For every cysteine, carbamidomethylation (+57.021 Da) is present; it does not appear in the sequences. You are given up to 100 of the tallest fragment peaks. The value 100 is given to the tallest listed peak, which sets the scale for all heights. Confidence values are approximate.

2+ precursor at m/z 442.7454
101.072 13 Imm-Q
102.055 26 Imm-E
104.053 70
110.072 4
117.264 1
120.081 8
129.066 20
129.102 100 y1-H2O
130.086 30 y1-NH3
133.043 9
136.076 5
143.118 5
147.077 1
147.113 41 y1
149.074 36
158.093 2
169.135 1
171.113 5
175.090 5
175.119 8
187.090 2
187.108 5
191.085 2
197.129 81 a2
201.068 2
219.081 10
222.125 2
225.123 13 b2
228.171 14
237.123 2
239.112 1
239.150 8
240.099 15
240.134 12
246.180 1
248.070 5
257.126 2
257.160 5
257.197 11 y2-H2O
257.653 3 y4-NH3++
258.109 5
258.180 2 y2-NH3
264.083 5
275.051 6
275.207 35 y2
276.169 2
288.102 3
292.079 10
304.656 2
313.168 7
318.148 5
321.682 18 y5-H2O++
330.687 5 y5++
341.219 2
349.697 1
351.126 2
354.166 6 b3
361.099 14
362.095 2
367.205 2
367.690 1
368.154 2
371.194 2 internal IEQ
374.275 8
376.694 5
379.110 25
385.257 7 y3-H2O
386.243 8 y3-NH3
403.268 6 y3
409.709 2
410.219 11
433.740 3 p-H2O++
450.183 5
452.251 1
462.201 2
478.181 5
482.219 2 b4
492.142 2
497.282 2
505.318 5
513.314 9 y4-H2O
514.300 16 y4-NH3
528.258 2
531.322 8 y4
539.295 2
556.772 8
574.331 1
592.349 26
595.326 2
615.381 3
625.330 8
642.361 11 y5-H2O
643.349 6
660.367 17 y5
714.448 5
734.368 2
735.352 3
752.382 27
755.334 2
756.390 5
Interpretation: (-17.03)-QIEQQKK (secure, 99%)
PTMs: cyclisation to pyroglutamate on the N-terminus; Theoretical neutral mass: 883.4763 Da; Measured neutral mass: 883.476 Da; Stretches of unproven order: Q1-I2

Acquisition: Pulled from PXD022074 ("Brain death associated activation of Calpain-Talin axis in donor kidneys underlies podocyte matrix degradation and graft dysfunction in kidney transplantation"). organism=Homo sapiens. Sample details: run type: fraction series; material: kidney cortex biopsy, pooled; fraction: gel slice 17. Digestion of the proteins employed trypsin. Spectrometer: Q Exactive HF.